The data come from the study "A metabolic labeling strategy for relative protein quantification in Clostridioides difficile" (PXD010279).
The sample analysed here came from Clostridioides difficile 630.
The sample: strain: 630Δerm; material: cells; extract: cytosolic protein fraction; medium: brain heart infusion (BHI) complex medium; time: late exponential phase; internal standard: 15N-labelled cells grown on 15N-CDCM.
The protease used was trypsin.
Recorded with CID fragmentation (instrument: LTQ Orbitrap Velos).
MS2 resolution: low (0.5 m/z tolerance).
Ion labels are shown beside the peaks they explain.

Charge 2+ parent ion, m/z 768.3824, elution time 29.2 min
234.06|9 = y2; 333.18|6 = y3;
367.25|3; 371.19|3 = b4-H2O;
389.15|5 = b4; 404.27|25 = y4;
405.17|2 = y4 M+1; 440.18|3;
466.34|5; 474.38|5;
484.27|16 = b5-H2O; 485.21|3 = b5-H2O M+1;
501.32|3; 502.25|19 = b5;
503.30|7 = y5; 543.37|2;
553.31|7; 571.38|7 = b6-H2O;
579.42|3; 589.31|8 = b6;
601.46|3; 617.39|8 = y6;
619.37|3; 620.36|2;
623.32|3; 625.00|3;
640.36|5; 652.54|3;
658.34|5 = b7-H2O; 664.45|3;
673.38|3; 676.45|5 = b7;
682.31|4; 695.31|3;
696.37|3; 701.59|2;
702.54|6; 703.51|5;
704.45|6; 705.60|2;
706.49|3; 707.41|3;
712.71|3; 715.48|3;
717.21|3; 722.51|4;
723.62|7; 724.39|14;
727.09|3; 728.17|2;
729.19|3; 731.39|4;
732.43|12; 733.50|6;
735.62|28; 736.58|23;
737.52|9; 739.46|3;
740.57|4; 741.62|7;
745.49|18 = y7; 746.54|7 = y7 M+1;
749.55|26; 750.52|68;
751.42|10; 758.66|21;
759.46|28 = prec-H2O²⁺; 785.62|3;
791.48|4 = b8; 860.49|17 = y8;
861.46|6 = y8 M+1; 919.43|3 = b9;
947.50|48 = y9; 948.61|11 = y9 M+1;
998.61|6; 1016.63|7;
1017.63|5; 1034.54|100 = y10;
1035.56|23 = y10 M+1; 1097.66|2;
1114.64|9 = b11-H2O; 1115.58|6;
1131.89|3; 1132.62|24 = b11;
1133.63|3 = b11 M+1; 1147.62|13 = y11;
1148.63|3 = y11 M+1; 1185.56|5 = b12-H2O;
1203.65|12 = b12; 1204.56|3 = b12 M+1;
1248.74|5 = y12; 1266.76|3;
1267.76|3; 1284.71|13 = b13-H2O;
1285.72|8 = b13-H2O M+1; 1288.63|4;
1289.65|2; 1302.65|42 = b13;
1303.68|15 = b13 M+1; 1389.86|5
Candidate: ATDTLSSDQNVAVSK (very strong, 99%)
Elemental formula: C62H106N18O27
Calculated monoisotopic mass: 1534.7475 Da
Backbone bonds with an ion: 11 of 14
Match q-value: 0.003
Protein match: Precursor of the S-layer proteins (slpA, Q183M8)
Location: 674-688
Species: Clostridioides difficile
Precursor neutral mass: 1534.750 Da